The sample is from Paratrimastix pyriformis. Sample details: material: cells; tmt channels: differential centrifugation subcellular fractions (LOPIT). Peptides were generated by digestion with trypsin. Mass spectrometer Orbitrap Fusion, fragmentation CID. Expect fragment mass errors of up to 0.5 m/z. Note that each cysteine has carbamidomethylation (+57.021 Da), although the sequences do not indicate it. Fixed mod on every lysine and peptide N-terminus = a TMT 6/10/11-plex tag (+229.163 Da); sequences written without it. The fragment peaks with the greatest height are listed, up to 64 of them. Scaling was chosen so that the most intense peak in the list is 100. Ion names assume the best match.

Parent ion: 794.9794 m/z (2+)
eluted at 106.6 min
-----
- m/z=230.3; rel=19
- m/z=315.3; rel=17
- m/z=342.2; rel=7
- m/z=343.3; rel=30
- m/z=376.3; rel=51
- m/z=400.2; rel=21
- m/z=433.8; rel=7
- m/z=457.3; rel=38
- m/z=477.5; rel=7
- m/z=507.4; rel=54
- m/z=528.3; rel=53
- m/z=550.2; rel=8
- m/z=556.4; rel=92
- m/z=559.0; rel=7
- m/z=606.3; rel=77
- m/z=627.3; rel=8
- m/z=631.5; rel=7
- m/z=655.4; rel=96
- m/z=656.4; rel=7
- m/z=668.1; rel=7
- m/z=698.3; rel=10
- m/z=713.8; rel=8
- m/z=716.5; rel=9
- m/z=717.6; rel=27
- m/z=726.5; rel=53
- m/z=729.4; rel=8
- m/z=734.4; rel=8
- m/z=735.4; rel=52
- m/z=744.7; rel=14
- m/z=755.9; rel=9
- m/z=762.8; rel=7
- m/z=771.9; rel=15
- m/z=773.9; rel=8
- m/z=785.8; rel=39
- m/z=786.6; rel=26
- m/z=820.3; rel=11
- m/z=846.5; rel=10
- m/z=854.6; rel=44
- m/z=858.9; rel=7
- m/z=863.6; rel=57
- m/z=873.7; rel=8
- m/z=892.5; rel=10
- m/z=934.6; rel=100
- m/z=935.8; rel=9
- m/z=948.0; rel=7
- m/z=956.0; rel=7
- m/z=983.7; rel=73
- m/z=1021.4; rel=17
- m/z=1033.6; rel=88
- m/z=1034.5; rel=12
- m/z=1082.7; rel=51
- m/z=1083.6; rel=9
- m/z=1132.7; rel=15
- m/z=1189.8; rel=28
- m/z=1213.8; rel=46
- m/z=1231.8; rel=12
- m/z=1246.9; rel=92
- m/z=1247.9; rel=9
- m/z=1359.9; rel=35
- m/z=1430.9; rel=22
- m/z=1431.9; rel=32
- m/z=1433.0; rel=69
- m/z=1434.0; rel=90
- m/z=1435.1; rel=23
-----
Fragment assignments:
mz,ion
376.3,y_1
507.4,y_2
606.3,y_3
735.4,y_4
863.6,y_5
934.6,y_6
1033.6,y_7
1132.7,y_8
1189.8,y_9
1246.9,y_10
343.3,b_1
400.2,b_2
457.3,b_3
556.4,b_4
655.4,b_5
726.5,b_6
854.6,b_7
983.7,b_8
1082.7,b_9
1213.8,b_10
846.5,y_5-NH3
315.3,a_1
785.8,p-H2O²⁺
656.4,b_5 M+1
1034.5,y_7 M+1
1083.6,b_9 M+1
1247.9,y_10 M+1
Sequence: LGGVVAQEVMK (confident)
Elemental formula: C65[13C]8H127N15[15N]2O19S | Calculated monoisotopic mass: 1587.9424 Da | Error: +1.2 ppm | Matched intensity: 66% | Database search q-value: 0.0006 | From protein: Ubiquitin-activating enzyme E1 1 (PAPYR_214, A0ABQ8UWM5) | Residues: 419-429 | Measured neutral mass: 1587.944 Da | Cleavage: one end was not made by the enzyme